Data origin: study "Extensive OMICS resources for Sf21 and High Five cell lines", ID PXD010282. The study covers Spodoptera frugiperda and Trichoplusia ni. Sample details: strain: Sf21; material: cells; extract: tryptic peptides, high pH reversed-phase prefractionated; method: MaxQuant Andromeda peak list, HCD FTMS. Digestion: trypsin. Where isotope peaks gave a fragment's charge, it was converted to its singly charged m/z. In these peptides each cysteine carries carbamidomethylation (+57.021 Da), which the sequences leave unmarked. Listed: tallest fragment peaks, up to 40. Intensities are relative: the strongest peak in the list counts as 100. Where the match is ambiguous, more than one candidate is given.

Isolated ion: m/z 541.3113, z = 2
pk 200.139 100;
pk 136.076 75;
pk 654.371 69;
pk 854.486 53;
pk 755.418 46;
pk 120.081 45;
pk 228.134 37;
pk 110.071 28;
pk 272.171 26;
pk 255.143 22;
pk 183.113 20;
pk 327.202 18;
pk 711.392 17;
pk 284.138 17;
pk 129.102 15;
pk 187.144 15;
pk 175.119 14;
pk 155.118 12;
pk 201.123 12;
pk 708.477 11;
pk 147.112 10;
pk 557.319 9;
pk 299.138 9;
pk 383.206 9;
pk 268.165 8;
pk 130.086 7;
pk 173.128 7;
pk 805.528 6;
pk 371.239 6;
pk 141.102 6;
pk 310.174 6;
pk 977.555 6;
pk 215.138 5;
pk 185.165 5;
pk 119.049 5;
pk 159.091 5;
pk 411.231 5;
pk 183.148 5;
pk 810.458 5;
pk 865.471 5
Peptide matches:
  NLVTPWVPR [0.99]
Mods: none
Chemical formula: C51H80N14O12
Theoretical neutral mass: 1080.6080 Da
Cleavages seen: 7 of 8
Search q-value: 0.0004
Measured neutral mass: 1080.608 Da
Residues the ladder does not order: N1-L2
Peak labels:
pk 200.139 100 [a2];
pk 136.076 75 [unknown];
pk 654.371 69 [y5];
pk 854.486 53 [y7];
pk 755.418 46 [y6];
pk 120.081 45 [unknown];
pk 228.134 37 [b2];
pk 110.071 28 [unknown];
pk 272.171 26 [y2];
pk 255.143 22 [y2-17];
pk 183.113 20 [internal VT-18];
pk 327.202 18 [b3];
pk 711.392 17 [unknown];
pk 284.138 17 [internal PW];
pk 129.102 15 [unknown];
pk 187.144 15 [unknown];
pk 175.119 14 [y1];
pk 155.118 12 [unknown];
pk 201.123 12 [internal VT];
pk 708.477 11 [unknown];
pk 147.112 10 [unknown];
pk 557.319 9 [y4];
pk 299.138 9 [unknown];
pk 383.206 9 [internal PWV];
pk 268.165 8 [unknown];
pk 130.086 7 [unknown];
pk 173.128 7 [internal VT-28];
pk 805.528 6 [unknown];
pk 371.239 6 [y3];
pk 141.102 6 [unknown];
pk 310.174 6 [b3-17];
pk 977.555 6 [unknown];
pk 215.138 5 [unknown];
pk 185.165 5 [unknown];
pk 119.049 5 [unknown];
pk 159.091 5 [imm. W];
pk 411.231 5 [unknown];
pk 183.148 5 [unknown];
pk 810.458 5 [unknown];
pk 865.471 5 [unknown]